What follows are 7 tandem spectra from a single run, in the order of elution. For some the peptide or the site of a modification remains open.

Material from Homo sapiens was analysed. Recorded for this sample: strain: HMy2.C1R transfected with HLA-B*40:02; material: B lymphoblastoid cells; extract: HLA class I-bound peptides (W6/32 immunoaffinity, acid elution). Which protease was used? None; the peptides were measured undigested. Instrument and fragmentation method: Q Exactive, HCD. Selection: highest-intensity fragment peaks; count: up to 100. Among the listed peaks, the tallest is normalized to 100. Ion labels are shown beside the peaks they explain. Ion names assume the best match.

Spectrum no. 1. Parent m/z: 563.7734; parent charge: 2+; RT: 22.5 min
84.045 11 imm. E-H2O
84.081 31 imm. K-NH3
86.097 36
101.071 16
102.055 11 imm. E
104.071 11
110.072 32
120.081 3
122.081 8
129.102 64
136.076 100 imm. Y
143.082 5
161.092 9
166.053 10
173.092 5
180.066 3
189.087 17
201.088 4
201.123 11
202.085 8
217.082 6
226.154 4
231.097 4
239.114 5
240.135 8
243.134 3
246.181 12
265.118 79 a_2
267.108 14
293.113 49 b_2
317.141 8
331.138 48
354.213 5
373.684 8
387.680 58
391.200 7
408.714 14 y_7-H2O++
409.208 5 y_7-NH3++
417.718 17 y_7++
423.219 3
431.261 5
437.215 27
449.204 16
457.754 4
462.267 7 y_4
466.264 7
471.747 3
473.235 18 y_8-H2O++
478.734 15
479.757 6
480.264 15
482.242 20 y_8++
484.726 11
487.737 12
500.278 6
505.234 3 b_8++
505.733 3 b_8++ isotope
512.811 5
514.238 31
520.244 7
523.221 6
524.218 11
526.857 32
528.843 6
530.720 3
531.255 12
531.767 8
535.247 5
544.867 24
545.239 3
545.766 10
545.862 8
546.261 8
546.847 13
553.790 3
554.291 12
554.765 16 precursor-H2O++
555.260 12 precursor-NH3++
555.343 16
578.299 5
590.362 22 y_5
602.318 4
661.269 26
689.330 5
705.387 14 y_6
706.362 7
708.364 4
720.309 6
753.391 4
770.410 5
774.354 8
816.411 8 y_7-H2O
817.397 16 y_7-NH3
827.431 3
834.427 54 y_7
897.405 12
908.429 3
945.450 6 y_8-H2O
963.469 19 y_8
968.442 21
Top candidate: YEEDKRTSV, probability 98%
Mods: none
Precursor mass error: +1.8 ppm
Bonds covered: 6 of 8
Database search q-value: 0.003
Precursor neutral mass: 1125.532 Da

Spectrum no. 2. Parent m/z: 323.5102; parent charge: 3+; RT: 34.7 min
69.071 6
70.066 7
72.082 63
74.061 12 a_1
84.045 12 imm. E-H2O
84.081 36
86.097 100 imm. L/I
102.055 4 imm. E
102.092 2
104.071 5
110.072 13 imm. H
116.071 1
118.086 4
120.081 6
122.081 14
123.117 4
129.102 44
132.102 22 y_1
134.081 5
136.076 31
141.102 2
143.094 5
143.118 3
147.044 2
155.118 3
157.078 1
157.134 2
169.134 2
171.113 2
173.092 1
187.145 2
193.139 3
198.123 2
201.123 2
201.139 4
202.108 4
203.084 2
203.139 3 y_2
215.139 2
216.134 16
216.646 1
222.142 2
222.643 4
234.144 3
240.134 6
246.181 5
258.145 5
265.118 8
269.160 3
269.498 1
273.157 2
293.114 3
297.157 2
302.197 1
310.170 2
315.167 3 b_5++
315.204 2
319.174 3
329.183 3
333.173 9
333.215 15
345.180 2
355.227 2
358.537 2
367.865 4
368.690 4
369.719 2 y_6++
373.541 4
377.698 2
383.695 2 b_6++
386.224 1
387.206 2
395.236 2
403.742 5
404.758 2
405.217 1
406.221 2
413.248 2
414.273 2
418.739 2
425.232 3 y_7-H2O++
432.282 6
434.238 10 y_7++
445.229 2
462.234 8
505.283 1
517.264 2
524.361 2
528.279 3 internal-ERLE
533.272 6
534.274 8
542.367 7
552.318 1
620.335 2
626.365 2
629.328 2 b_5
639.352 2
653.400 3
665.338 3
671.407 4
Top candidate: TERLEHAL, probability 90%
Mods: none
Precursor mass error: +0.1 ppm
Bonds covered: 5 of 7
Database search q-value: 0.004
Precursor neutral mass: 967.509 Da

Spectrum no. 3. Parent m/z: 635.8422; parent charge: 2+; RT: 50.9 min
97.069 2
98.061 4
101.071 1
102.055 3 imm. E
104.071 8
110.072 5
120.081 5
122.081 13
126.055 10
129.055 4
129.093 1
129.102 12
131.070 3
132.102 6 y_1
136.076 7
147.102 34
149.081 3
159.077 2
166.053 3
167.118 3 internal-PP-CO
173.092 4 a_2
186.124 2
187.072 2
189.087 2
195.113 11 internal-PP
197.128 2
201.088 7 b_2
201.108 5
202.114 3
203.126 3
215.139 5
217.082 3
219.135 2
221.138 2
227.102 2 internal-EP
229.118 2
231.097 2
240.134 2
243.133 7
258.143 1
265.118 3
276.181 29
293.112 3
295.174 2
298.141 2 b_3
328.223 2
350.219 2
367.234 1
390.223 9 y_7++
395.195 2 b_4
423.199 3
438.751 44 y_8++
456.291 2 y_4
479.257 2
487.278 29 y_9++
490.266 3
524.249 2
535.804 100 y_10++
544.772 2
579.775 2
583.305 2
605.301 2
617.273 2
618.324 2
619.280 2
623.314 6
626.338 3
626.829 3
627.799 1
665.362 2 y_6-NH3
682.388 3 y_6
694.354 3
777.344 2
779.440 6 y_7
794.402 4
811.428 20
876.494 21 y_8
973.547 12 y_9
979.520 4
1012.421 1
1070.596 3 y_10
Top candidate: AEPPPPPEPARI, probability 95%
Mods: none
Precursor mass error: -1.5 ppm
Bonds covered: 7 of 11
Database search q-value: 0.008
Precursor neutral mass: 1269.670 Da

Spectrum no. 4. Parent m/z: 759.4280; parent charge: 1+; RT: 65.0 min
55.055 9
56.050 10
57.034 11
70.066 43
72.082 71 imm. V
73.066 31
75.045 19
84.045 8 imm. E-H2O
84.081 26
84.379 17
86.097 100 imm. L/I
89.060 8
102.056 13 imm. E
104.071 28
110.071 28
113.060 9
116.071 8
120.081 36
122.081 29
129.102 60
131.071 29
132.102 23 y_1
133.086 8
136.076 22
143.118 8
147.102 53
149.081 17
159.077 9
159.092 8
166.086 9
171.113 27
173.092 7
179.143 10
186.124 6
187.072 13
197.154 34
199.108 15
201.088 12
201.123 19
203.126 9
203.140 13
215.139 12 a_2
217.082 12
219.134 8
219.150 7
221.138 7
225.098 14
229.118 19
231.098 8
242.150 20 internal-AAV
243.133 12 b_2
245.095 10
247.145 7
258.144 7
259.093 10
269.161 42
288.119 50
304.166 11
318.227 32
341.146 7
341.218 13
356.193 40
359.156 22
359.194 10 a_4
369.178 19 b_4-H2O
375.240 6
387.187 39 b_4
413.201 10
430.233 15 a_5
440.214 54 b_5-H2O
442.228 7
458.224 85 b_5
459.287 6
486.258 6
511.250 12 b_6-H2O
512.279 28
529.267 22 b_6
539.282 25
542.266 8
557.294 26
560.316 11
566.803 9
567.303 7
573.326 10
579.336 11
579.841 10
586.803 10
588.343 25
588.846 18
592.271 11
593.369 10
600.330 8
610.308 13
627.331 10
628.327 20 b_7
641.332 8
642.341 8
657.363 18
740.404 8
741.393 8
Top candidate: LEGSAAVL, probability 90%
Mods: none
Precursor mass error: +4.4 ppm
Bonds covered: 5 of 7
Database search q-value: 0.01
Precursor neutral mass: 758.421 Da

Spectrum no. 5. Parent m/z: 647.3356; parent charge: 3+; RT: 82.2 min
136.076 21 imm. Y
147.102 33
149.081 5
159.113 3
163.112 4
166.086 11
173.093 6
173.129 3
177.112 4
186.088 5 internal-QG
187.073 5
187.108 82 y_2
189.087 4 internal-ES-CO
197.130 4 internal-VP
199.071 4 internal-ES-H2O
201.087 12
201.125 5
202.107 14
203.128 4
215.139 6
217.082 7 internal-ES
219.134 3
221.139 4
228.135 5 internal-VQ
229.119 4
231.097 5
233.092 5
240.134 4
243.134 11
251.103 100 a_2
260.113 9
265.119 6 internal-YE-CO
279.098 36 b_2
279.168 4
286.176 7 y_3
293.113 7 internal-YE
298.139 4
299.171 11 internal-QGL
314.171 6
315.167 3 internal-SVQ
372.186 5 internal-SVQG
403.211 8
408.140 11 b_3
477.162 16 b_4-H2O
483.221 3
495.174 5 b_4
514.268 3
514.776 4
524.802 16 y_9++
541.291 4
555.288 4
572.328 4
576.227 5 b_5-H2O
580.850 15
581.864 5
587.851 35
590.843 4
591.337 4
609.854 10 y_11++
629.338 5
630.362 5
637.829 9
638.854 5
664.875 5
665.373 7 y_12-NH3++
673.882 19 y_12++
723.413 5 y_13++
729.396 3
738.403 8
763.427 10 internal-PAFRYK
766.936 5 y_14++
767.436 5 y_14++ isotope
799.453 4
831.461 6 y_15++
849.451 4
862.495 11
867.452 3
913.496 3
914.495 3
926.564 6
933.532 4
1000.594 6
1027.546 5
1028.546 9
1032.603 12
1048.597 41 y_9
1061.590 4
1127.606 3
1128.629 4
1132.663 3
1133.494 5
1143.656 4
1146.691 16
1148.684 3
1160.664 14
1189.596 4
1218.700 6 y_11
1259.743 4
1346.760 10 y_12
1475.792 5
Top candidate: DYESVQGLPAFRYKVPA, probability 99%
Mods: none
Precursor mass error: +0.5 ppm
Bonds covered: 8 of 16
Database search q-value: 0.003
Precursor neutral mass: 1938.985 Da

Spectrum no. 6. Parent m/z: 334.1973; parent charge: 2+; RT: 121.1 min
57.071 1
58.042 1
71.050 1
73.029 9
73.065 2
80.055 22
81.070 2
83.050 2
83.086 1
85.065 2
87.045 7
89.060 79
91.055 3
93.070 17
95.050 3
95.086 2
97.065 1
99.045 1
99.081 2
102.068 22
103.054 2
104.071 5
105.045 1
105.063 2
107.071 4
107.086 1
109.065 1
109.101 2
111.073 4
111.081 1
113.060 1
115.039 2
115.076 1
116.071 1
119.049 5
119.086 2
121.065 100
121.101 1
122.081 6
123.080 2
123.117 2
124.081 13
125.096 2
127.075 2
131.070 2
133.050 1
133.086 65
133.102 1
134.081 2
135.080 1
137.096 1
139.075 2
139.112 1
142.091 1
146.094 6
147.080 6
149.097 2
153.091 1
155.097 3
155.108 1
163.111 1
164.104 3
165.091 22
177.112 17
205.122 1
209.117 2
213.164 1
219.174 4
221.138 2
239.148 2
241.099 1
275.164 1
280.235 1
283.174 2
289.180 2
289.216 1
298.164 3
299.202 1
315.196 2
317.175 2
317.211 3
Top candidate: no peptide assigned
Precursor neutral mass: 666.380 Da

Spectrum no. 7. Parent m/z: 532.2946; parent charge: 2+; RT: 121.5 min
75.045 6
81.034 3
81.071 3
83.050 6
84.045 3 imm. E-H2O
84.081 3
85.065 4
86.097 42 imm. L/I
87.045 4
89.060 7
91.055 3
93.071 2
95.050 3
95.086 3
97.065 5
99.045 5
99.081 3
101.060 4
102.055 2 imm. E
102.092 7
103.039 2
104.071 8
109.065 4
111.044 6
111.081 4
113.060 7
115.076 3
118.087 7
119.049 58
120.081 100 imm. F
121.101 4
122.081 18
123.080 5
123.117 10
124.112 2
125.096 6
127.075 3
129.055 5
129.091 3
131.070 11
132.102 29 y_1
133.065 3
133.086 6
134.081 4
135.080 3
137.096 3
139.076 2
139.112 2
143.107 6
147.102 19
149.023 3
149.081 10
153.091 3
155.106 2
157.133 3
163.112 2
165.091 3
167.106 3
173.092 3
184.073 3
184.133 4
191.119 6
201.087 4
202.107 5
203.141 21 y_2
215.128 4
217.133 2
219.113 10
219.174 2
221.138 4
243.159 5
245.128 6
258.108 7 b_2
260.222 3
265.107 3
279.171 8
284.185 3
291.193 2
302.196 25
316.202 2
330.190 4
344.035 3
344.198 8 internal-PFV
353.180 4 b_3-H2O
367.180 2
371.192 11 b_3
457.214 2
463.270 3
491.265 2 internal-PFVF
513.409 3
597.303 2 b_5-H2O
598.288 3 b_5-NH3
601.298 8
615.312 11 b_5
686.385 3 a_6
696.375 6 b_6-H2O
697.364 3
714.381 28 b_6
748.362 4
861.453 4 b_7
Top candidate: QEIPFVFAL, probability 95%
Mods: none
Precursor mass error: -0.3 ppm
Bonds covered: 6 of 8
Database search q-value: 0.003
Precursor neutral mass: 1062.575 Da